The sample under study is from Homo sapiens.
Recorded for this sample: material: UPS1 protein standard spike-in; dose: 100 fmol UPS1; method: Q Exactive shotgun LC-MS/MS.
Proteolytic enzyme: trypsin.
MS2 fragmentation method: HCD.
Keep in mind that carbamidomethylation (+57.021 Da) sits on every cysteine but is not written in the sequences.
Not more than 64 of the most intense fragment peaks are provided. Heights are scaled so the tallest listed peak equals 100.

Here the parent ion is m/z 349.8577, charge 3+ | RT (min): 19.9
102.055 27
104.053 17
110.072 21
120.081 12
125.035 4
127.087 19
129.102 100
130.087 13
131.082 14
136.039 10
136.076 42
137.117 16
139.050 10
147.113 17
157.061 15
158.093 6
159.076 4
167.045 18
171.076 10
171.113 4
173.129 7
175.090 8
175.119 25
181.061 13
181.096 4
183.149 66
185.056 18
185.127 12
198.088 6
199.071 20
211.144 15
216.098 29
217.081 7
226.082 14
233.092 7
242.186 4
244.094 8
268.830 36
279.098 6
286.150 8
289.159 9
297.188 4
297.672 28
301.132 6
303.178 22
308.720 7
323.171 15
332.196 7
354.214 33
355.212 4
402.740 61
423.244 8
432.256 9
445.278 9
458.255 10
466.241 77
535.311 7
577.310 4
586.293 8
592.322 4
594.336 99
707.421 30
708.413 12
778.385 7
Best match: NEPIKYQR
Certainty: very high
PTMs: none; Chemical formula: C46H74N14O14; Precursor error: +0.4 ppm; Intensity explained: 56%; Cleavages seen: 6 of 7; Source protein: Probable ribosome biogenesis protein RLP24 (RSL24D1, Q9UHA3); Position in protein: 76-83; Measured neutral mass: 1046.551 Da; Residues the ladder does not order: N1-E2
Peak identities: 594.336 (y4) | 466.241 (y3) | 183.149 (internal PI-CO) | 402.740 (y6²⁺) | 136.076 (imm Y) | 268.830 (y6³⁺) | 354.214 (y5²⁺) | 707.421 (y5) | 216.098 (a2) | 297.672 (y4²⁺) | 102.055 (imm E) | 175.119 (y1) | 303.178 (y2) | 211.144 (internal PI) | 226.082 (b2-H2O) | 458.255 (y7-H2O²⁺) | 289.159 (y4-NH3²⁺) | 244.094 (b2) | 286.150 (y2-NH3) | 158.093 (y1-NH3) | 242.186 (internal IK) | 577.310 (y4-NH3)